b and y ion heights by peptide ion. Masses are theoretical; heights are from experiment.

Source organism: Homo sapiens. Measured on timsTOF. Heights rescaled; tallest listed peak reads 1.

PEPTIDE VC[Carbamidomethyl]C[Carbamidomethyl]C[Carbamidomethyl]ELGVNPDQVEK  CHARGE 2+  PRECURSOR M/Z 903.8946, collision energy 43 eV
375.224[0.13] y3
420.137[0.41] b3
618.309[0.54] y5
709.210[1.00] b5
715.362[0.81] y6
829.405[0.79] y7
879.316[0.79] b7
928.473[0.67] y8
978.384[0.85] b8
985.495[0.95] y9
1098.579[0.24] y10
1547.683[0.32] y13

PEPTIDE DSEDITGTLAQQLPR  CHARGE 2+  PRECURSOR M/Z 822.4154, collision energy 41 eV
332.109[0.52] b3
385.256[0.64] y3
513.314[0.23] y4
560.220[0.29] b5
641.373[0.65] y5
712.410[0.34] y6
718.289[1.00] b7
926.542[0.54] y8
983.563[0.41] y9
1084.611[0.45] y10

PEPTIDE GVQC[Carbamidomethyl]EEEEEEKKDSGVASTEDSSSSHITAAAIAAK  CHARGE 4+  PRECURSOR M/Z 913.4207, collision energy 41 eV
285.156[0.25] b3
289.187[0.49] y3
527.306[0.84] y11^2
544.345[0.46] y6
716.430[0.73] y8
738.320[0.20] b12^2
779.889[1.00] y16^2
795.833[0.78] b13^2
829.514[0.34] y9
909.447[0.07] y19^2
917.394[0.37] b16^2
1168.987[0.79] b21^2
1558.771[0.24] y16

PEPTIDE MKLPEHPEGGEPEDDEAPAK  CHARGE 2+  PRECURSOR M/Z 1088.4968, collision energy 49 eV
315.203[0.83] y3
386.240[0.65] y4
599.322[1.00] b5
1076.519[0.76] b10
1157.496[0.74] y11
1205.562[0.99] b11
1546.684[0.50] b14

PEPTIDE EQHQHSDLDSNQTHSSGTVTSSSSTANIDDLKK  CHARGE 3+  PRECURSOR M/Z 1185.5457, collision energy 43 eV
388.292[0.52] y3
523.226[0.45] b4
829.351[0.82] b14^2
845.473[0.51] y7
862.344[0.96] b7
1095.476[1.00] b20^2
1191.622[0.51] y11
1233.091[0.84] y24^2

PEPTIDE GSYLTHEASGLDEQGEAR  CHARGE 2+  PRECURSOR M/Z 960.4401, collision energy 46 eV
659.315[0.98] b6
689.321[1.00] y6
788.357[0.61] b7
946.427[0.97] b9
974.454[0.95] y9

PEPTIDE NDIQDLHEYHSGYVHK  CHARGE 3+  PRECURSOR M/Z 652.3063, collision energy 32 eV
230.077[0.60] b2
343.161[0.69] b3
383.240[0.81] y3
560.265[0.98] y9^2
564.751[0.75] b9^2
603.325[0.28] y5
628.794[0.94] y10^2
685.336[0.39] y11^2
690.357[0.49] y6
742.849[0.93] y12^2
806.879[0.57] y13^2
836.390[0.36] b7
863.421[1.00] y14^2
1128.496[0.42] b9

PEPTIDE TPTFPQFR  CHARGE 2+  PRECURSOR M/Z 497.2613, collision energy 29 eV
199.108[0.31] b2
547.299[1.00] y4
694.367[0.08] y5
795.415[0.28] y6
892.468[0.18] y7

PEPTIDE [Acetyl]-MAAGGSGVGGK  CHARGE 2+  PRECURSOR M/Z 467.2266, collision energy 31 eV
245.095[0.36] b2
316.133[0.32] b3
417.246[0.72] y5
504.278[0.39] y6
517.208[0.48] b6
618.321[1.00] y8
689.358[0.42] y9
730.319[0.07] b9

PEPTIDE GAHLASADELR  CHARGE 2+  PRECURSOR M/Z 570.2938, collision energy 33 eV
266.125[0.79] b3
288.203[0.65] y2
379.209[0.83] b4
417.246[0.96] y3
450.246[0.40] b5
532.273[0.57] y4
603.310[1.00] y5
690.342[0.95] y6
761.379[0.53] y7
852.385[0.67] b9
874.463[0.96] y8
1011.522[0.83] y9
1082.559[0.32] y10